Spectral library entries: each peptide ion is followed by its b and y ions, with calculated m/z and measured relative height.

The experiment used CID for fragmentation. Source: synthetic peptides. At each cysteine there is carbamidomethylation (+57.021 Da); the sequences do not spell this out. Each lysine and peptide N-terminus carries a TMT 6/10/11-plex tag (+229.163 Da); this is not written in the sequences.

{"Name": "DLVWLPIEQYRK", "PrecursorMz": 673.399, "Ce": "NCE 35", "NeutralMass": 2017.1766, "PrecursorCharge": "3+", "productMz": [345.20, 348.22, 376.28, 412.25, 458.28, 476.77, 532.38, 533.32, 557.35, 581.84, 638.38, 695.44, 731.42, 743.43, 780.96, 821.96, 823.50, 837.50, 856.51, 952.54, 953.57, 1065.63, 1066.65, 1162.68, 1195.69, 1275.76, 1323.75, 1461.84], "I": [59, 2, 32, 38, 49, 2, 3, 3, 83, 99, 24, 3, 67, 79, 78, 22, 11, 98, 100, 8, 5, 4, 9, 63, 11, 10, 2, 6], "ann": ["b1", "y3^2", "y1", "y4^2", "b2", "y5^2", "y2", "y6^2", "b3", "y7^2", "y8^2", "y3", "y9^2", "b4", "y10^2", "b11^2", "y4", "y11^2", "b5", "y5", "b6", "y6", "b7", "y7", "b8", "y8", "b9", "y9"]}

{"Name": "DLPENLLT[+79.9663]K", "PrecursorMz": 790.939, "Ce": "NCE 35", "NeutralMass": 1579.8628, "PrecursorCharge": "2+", "productMz": [345.20, 376.28, 449.25, 458.28, 513.78, 555.33, 557.29, 562.30, 618.84, 670.37, 684.38, 783.46, 798.42, 897.50, 911.50, 1024.59, 1026.54, 1123.60, 1205.60, 1236.68], "I": [40, 100, 3, 63, 20, 4, 8, 9, 12, 14, 31, 3, 7, 19, 21, 33, 32, 33, 5, 15], "ann": ["b1", "y1", "y5^2", "b2", "y6^2", "b3", "y2", "y7^2", "y8^2", "y3", "b4", "y4", "b5", "y5", "b6", "b7", "y6", "y7", "b8", "y8"]}

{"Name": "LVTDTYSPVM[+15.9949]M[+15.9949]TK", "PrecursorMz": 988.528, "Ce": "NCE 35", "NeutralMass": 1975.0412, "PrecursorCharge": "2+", "productMz": [343.25, 376.28, 442.32, 477.32, 543.37, 624.36, 658.40, 659.83, 759.45, 771.39, 817.40, 922.51, 967.52, 1009.54, 1054.55, 1205.66, 1217.61, 1318.66, 1352.70, 1433.69, 1534.73, 1600.78, 1633.80], "I": [20, 13, 20, 3, 10, 7, 100, 13, 20, 10, 10, 40, 30, 37, 27, 13, 13, 53, 3, 7, 17, 7, 10], "ann": ["b1", "y1", "b2", "y2", "b3", "y3", "b4", "y9^2", "b5", "y4", "y12^2", "b6", "y6", "b7", "y7", "b9", "y8", "y9", "b10", "y10", "y11", "b12", "y12"]}

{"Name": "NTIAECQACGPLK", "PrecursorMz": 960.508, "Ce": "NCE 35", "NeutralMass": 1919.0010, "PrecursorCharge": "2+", "productMz": [344.21, 376.28, 445.26, 489.36, 558.34, 586.41, 629.38, 643.43, 646.32, 758.42, 788.90, 803.46, 874.50, 918.46, 1002.56, 1046.51, 1117.55, 1162.59, 1277.58, 1291.63, 1334.60, 1362.67, 1431.66, 1475.75, 1544.74, 1576.80], "I": [22, 49, 35, 3, 46, 34, 46, 70, 1, 76, 1, 64, 51, 24, 25, 43, 56, 86, 44, 58, 32, 100, 3, 26, 53, 21], "ann": ["b1", "y1", "b2", "y2", "b3", "y3", "b4", "y4", "y9^2", "b5", "y12^2", "y5", "y6", "b6", "y7", "b7", "b8", "y8", "b9", "y9", "b10", "y10", "b11", "y11", "b12", "y12"]}

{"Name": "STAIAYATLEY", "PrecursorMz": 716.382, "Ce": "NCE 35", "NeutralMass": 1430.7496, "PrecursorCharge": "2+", "productMz": [311.12, 424.21, 489.29, 525.26, 596.29, 602.37, 673.41, 759.36, 830.39, 836.47, 907.51, 943.48, 1008.56, 1121.64, 1250.68], "I": [27, 20, 13, 33, 53, 40, 47, 33, 27, 87, 80, 7, 60, 100, 7], "ann": ["y2", "y3", "b3", "y4", "y5", "b4", "b5", "y6", "y7", "b6", "b7", "y8", "b8", "b9", "b10"]}

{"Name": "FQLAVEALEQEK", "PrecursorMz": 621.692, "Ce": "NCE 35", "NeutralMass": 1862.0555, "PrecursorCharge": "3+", "productMz": [317.19, 376.28, 377.24, 381.71, 438.26, 473.77, 505.30, 538.30, 587.83, 633.38, 679.89, 689.42, 743.92, 762.42, 788.49, 875.50, 917.53, 946.54, 988.57, 1101.65, 1230.69], "I": [8, 100, 22, 6, 6, 12, 68, 4, 10, 54, 10, 14, 4, 32, 21, 5, 18, 3, 33, 15, 9], "ann": ["y3^2", "y1", "b1", "y4^2", "y5^2", "y6^2", "b2", "y7^2", "y8^2", "y3", "y10^2", "b4", "y11^2", "y4", "b5", "y5", "b6", "y6", "b7", "b8", "b9"]}

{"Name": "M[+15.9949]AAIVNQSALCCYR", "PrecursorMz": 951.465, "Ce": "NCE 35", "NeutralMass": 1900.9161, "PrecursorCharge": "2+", "productMz": [338.18, 377.21, 448.24, 498.21, 519.28, 586.25, 632.36, 658.24, 727.85, 731.43, 763.37, 771.33, 842.36, 845.48, 929.40, 973.53, 1057.46, 1060.57, 1131.60, 1171.50, 1244.69, 1270.57, 1383.65, 1404.72, 1454.69, 1525.72, 1564.75, 1727.81], "I": [6, 18, 21, 13, 38, 1, 44, 37, 6, 40, 3, 26, 29, 19, 65, 15, 25, 10, 10, 100, 22, 100, 46, 9, 31, 38, 1, 7], "ann": ["y2", "b1", "b2", "y3", "b3", "y9^2", "b4", "y4", "y12^2", "b5", "y13^2", "y5", "y6", "b6", "y7", "b7", "y8", "b8", "b9", "y9", "b10", "y10", "y11", "b11", "y12", "y13", "b12", "b13"]}

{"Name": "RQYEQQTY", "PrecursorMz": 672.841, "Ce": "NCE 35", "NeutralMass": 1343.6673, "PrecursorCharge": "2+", "productMz": [283.13, 386.27, 403.72, 411.19, 467.75, 514.33, 531.78, 539.25, 582.30, 677.39, 806.44, 831.35, 934.49, 1062.55, 1163.60], "I": [10, 9, 18, 3, 25, 11, 65, 6, 100, 4, 33, 2, 22, 18, 2], "ann": ["y2", "b1", "b4^2", "y3", "b5^2", "b2", "b6^2", "y4", "b7^2", "b3", "b4", "y6", "b5", "b6", "b7"]}

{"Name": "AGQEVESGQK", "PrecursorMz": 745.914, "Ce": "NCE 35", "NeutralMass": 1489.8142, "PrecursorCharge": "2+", "productMz": [301.21, 358.23, 376.28, 389.22, 486.29, 503.27, 504.33, 561.36, 567.30, 615.33, 648.39, 714.40, 777.43, 843.44, 876.50, 930.47, 987.49, 1005.54, 1115.55, 1133.60, 1190.62], "I": [16, 8, 38, 3, 21, 3, 5, 15, 3, 56, 41, 100, 33, 41, 28, 13, 10, 26, 13, 7, 26], "ann": ["b1", "b2", "y1", "y5^2", "b3", "y7^2", "y2", "y3", "y8^2", "b4", "y4", "b5", "y5", "b6", "y6", "b7", "b8", "y7", "b9", "y8", "y9"]}

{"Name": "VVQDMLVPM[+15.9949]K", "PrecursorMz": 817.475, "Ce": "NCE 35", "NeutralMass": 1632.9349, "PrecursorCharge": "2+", "productMz": [329.24, 376.28, 428.31, 556.37, 620.36, 671.39, 719.43, 802.43, 915.52, 963.56, 1014.59, 1206.64, 1305.71], "I": [11, 17, 6, 61, 78, 44, 11, 17, 28, 22, 100, 6, 11], "ann": ["b1", "y1", "b2", "b3", "y3", "b4", "y4", "b5", "b6", "y6", "b7", "y8", "y9"]}

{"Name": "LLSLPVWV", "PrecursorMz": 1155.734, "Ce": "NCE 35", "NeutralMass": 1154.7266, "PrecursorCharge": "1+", "productMz": [343.25, 456.34, 500.29, 543.37, 613.37, 656.45, 700.40, 753.51, 813.49, 852.58, 1038.65], "I": [6, 17, 4, 40, 1, 100, 1, 8, 5, 54, 55], "ann": ["b1", "b2", "y4", "b3", "y5", "b4", "y6", "b5", "y7", "b6", "b7"]}